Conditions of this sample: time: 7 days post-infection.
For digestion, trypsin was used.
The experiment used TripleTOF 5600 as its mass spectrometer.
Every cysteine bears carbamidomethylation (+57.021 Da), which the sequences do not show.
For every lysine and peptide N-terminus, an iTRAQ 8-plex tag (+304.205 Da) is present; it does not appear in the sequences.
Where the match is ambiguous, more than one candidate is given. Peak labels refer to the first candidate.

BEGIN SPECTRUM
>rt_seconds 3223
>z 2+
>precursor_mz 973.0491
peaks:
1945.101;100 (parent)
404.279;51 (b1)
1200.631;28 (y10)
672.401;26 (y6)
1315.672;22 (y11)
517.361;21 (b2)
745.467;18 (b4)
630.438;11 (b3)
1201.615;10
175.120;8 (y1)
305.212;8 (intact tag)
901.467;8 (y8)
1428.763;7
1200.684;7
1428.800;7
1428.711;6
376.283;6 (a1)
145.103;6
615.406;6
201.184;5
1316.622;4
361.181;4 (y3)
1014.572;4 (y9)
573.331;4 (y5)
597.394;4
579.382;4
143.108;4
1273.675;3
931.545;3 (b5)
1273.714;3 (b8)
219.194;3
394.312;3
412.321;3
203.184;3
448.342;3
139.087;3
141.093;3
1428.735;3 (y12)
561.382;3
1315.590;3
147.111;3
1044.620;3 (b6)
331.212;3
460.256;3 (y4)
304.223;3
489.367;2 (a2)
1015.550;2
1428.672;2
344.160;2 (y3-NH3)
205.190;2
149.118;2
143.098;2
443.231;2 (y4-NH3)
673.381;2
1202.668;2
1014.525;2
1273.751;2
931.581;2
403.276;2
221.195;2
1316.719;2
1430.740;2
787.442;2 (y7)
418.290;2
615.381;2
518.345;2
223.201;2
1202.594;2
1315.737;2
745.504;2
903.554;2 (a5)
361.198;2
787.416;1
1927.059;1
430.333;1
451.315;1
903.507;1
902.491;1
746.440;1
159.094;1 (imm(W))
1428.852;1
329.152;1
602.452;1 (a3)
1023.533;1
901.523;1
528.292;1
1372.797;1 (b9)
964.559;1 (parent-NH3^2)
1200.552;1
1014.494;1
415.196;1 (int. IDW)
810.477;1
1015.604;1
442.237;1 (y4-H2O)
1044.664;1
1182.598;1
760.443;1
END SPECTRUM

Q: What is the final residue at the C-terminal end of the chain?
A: Arginine (R)

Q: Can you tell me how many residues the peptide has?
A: Number of residues: 14.

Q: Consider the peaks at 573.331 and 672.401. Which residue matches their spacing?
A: The difference is 99.070, which corresponds to valine (V), residue mass 99.068.

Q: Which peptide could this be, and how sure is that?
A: VLIDWINDVLVGER, 0.99

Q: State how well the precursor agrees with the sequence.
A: The calculated m/z comes out at 973.0566, for an error of -7.7 ppm.